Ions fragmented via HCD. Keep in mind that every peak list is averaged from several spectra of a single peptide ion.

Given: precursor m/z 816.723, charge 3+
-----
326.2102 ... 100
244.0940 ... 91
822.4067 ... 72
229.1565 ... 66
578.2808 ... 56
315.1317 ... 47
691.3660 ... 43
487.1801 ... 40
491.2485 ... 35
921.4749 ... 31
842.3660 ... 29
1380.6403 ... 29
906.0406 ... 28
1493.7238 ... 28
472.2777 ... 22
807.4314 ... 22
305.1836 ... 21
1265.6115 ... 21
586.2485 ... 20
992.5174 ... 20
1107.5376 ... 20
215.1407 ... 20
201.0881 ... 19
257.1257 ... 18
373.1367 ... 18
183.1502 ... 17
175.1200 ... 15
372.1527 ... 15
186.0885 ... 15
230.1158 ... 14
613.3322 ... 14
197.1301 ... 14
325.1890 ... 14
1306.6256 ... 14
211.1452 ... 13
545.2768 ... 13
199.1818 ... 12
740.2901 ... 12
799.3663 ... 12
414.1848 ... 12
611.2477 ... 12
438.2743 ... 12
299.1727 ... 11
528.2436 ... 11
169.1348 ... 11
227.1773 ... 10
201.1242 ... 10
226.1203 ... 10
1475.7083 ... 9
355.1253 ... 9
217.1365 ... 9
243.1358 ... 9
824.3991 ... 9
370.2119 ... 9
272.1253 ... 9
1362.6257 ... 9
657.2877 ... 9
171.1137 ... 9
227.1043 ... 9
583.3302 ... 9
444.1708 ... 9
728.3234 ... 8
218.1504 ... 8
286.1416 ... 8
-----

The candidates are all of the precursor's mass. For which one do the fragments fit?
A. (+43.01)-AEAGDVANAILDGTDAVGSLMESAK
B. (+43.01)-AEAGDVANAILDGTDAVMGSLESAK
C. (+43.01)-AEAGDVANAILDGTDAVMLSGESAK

(C)
How many b and y ions does each candidate match? 16 for A, 17 for B and 19 for C.

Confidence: 99%
Labelled peaks: int(VA) (171.1137); int(AN) (186.0885); int(IL-CO) (199.1818); int(EA) (201.0881); y2-NH3 (201.1242); y2 (218.1504); int(IL) (227.1773); b2 (244.0940); int(ANA) (257.1257); int(GDV) (272.1253); int(DVA) (286.1416); int(NAI) (299.1727); y3 (305.1836); b3 (315.1317); int(ANAI) (370.2119); b4 (372.1527); int(EAGD) (373.1367); b5 (487.1801); y5 (491.2485); y6 (578.2808); b6 (586.2485); b7 (657.2877); y7 (691.3660); y8 (822.4067); b9 (842.3660); y9 (921.4749); y10 (992.5174); y11 (1107.5376); y13 (1265.6115); y14-H2O (1362.6257); y14 (1380.6403); y15-H2O (1475.7083); y15 (1493.7238)